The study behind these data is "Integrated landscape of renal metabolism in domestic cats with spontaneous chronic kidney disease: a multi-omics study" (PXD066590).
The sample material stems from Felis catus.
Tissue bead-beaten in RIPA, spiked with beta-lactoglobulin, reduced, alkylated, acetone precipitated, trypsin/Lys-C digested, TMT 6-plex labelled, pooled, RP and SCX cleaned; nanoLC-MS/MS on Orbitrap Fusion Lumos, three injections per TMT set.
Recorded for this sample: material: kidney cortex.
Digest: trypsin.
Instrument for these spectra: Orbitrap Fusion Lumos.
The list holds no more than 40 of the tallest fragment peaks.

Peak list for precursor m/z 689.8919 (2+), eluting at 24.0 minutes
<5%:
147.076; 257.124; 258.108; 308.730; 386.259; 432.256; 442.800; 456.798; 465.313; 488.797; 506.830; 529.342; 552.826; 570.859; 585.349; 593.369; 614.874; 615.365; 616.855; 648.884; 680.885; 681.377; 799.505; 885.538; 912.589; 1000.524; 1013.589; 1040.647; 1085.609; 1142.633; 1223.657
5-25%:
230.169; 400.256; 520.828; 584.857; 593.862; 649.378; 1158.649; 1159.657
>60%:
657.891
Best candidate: (+229.16)-M(+15.99)K(+229.16)ELQQQ
Match probability: 0.90
Molecular formula: C53[13C]8H105N13[15N]2O18S
Theoretical neutral mass: 1377.7692 Da
Intensity explained: 51%
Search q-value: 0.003
Protein: Aconitate hydratase, mitochondrial (ACO2, A0ABI8ADN6)
Residues: 782-788
Annotation: y1 = 147.076, b4++ = 488.797, b5++ = 552.826, b6++ = 616.855, y2-H2O = 257.124, y2-NH3 = 258.108, b3-CH4SO = 799.505, b4-CH4SO = 912.589, b5-CH4SO = 1040.647, precursor-CH4SO++ = 657.891, precursor-H2O++ = 680.885, precursor-NH3++ = 681.377, tag ion = 230.169